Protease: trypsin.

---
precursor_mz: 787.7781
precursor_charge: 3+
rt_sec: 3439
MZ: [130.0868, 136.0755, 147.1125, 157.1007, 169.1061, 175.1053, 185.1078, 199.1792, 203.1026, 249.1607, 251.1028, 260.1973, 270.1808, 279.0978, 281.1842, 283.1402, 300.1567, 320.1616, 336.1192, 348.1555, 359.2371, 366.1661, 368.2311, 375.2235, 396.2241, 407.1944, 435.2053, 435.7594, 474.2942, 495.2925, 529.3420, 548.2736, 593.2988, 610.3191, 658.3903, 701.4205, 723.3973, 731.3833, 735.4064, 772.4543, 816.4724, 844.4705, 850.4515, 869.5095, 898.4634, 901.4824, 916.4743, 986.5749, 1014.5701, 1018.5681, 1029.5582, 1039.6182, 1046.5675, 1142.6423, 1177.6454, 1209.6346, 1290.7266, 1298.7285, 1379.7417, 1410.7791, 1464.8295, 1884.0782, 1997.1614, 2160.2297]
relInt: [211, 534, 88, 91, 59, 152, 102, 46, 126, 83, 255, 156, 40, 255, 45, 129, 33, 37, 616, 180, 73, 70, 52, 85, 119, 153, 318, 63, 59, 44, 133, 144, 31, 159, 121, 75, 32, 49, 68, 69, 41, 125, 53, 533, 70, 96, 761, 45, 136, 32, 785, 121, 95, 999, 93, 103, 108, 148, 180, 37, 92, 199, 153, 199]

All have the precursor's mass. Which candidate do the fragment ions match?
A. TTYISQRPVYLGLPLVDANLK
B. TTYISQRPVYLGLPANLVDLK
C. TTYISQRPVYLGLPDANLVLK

Answer: B

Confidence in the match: 99%
Peak labels: {"y1 +K": 147.1125, "y2 +L": 260.1973, "y3 +D": 375.2235, "y4 +V": 474.2942, "y6 +NL": 701.4205, "y7 +A": 772.4543, "y8 +P": 869.5095, "y10 +GL": 1039.6182, "y12^2 +YL": 658.3903, "b2 +TT": 203.1026, "b3 +Y": 366.1661, "b7": 850.4515, "b9 +PV": 1046.5675, "b10 +Y": 1209.6346, "b12 +LG": 1379.7417, "y1-17": 130.0868, "y12-17": 1298.7285, "b3-18": 348.1555, "b5-18": 548.2736, "a2": 175.1053, "a9": 1018.5681, "PAN internal": 283.1402, "LPAN internal": 396.2241, "PANLV internal": 495.2925, "PANLVD internal": 610.3191, "imm(Y)": 136.0755}